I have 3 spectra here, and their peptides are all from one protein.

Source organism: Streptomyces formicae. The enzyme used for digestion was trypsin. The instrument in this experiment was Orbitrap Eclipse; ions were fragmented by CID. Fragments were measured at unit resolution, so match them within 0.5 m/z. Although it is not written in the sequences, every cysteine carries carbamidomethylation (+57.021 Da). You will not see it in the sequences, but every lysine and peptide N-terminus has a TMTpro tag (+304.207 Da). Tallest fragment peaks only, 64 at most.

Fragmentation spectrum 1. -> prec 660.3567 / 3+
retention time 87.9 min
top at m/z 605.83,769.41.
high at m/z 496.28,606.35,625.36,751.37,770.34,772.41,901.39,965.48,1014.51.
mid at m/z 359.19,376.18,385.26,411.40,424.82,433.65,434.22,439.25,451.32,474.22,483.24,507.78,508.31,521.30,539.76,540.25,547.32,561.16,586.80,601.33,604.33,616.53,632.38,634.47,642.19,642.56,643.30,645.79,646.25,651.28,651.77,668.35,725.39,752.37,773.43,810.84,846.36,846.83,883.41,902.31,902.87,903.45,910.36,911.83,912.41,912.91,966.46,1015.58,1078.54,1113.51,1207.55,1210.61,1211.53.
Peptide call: ESFTPVIEFEHALR
Confidence in the match: very high
What each peak is: 359.19 -> y3, 434.22 -> b1, 451.32 -> y7^2, 496.28 -> y4, 507.78 -> y8^2, 521.30 -> b2, 539.76 -> b7^2, 604.33 -> b8^2, 605.83 -> y10^2, 625.36 -> y5, 668.35 -> b3, 751.37 -> b4-H2O, 752.37 -> b4-H2O+i, 769.41 -> b4, 770.34 -> b4+i, 772.41 -> y6, 810.84 -> b11^2, 846.36 -> b12^2, 883.41 -> y7-H2O, 901.39 -> y7, 902.31 -> y7+i, 902.87 -> b13^2, 965.48 -> b6, 966.46 -> b6+i, 1014.51 -> y8, 1015.58 -> y8+i, 1078.54 -> b7, 1113.51 -> y9, 1207.55 -> b8, 1210.61 -> y10, 1211.53 -> y10+i

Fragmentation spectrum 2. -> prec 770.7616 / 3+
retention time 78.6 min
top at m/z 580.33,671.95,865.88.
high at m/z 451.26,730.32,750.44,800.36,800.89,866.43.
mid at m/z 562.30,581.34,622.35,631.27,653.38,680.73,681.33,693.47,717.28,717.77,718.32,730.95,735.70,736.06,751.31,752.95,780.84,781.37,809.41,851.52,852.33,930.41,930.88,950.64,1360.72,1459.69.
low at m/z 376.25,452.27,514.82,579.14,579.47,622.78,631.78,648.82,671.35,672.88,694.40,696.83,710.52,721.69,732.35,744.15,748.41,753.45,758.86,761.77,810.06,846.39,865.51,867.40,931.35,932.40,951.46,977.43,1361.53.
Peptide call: APDQESLDTVVTGIEK
Confidence in the match: very high
What each peak is: 376.25 -> b1, 451.26 -> y1, 452.27 -> y1+i, 562.30 -> y2-H2O, 580.33 -> y2, 581.34 -> y2+i, 622.35 -> b9-H2O^2, 631.27 -> b9^2, 671.95 -> b10-H2O^2, 680.73 -> b10^2 or y10-H2O^2, 693.47 -> y3, 694.40 -> y3+i, 730.32 -> b11^2, 750.44 -> y4, 751.31 -> y4+i, 780.84 -> b12^2, 800.36 -> b13-H2O^2, 809.41 -> b13^2, 851.52 -> y5, 852.33 -> y5+i, 865.88 -> b14^2, 930.41 -> b15^2, 932.40 -> b6, 950.64 -> y6, 951.46 -> y6+i, 1360.72 -> b10, 1361.53 -> b10+i, 1459.69 -> b11

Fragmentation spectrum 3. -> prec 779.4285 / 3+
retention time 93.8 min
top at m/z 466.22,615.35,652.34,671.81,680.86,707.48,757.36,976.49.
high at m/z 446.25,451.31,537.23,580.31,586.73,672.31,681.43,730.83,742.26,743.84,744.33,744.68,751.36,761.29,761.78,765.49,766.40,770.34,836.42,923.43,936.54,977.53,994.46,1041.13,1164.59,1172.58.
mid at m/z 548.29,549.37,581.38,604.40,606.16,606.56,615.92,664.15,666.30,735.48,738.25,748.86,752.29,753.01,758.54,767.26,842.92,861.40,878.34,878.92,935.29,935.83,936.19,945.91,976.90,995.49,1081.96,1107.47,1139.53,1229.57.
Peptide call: ALDLSGDPVGIASAIWPHGR
Confidence in the match: very high
What each peak is: 466.22 -> y4, 604.40 -> b3, 615.35 -> b10^2, 652.34 -> y5, 671.81 -> b11^2, 680.86 -> y13^2, 707.48 -> b12^2, 751.36 -> b13^2, 765.49 -> y6, 766.40 -> y6+i, 836.42 -> y7, 842.92 -> b15^2, 861.40 -> b6, 923.43 -> y8, 936.19 -> b16^2, 976.49 -> b7, 994.46 -> y9, 995.49 -> y9+i, 1164.59 -> y11, 1172.58 -> b9, 1229.57 -> b10

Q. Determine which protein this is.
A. N-formylglutamate deformylase [alternative form] (KY5_3257c, A0A291Q9X1).

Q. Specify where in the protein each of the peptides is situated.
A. ALDLSGDPVGIASAIWPHGR (187-206), APDQESLDTVVTGIEK (278-293), ESFTPVIEFEHALR (311-324).

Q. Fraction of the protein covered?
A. 50 of the 400 residues, or 12%.